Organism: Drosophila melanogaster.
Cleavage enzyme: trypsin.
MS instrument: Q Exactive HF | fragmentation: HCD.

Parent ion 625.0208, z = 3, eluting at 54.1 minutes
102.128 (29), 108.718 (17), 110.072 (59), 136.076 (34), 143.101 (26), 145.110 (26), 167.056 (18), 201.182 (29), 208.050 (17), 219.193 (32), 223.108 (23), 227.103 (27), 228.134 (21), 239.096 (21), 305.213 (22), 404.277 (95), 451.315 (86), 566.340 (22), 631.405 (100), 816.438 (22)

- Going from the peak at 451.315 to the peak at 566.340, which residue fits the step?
  The gap comes to 115.025. The residue that fits is aspartate (D), residue mass 115.027.

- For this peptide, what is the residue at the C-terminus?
  The residue is lysine (K).

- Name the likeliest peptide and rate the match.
  [+304.2054]-VLNISPESYDK[+304.2054] (99%)

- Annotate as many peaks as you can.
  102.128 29 none
108.718 17 none
110.072 59 none
136.076 34 immonium Y
143.101 26 none
145.110 26 none
167.056 18 none
201.182 29 none
208.050 17 none
219.193 32 none
223.108 23 none
227.103 27 internal-PE
228.134 21 internal-LN
239.096 21 none
305.213 22 cleaved tag
404.277 95 b1
451.315 86 y1
566.340 22 y2
631.405 100 b3
816.438 22 y4

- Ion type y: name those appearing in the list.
  y1, y2 and y4.